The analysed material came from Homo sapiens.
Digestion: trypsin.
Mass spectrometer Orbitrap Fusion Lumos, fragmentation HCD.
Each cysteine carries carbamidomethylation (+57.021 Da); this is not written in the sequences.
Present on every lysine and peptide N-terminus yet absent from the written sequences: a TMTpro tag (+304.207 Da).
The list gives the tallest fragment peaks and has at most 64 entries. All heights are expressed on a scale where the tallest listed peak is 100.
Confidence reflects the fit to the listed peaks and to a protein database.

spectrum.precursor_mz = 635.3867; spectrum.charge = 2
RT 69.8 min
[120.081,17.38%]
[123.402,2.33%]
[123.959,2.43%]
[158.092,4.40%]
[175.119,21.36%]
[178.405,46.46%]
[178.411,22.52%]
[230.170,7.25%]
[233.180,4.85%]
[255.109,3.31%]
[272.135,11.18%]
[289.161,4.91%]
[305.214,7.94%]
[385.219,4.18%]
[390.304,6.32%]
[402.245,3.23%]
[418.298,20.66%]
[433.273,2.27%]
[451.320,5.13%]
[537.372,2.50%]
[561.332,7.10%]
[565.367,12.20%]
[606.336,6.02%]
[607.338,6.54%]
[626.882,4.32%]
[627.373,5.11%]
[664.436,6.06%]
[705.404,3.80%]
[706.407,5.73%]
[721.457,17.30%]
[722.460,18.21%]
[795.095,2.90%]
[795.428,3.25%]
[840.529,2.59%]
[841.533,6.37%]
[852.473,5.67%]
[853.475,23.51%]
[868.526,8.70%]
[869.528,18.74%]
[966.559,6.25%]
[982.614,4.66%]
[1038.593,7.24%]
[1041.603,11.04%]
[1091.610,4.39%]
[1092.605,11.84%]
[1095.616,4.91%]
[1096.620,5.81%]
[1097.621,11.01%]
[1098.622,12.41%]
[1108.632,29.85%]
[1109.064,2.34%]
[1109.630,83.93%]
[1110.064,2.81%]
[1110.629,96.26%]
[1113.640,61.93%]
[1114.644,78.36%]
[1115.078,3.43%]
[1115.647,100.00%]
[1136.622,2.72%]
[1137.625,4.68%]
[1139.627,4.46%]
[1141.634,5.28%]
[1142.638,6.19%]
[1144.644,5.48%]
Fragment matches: 120.081 imm(F) | 158.092 y1-NH3+ | 175.119 y1+ | 272.135 y2-NH3+ | 289.161 y2+ | 305.214 tag ion | 385.219 y3-NH3+ | 390.304 a1+ | 402.245 y3+ | 418.298 b1+ | 537.372 a2+ | 565.367 b2+ | 606.336 y5+ | 664.436 b3+ | 705.404 y6+ | 721.457 b4+ | 840.529 a5+ | 852.473 y7+ | 868.526 b5+
Proposed peptide: LFVGFLNR, very high
Calculated monoisotopic mass: 1268.7566 Da
Cleavages seen: 7 of 7
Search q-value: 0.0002
Species: Homo sapiens
Stretches of unproven order: none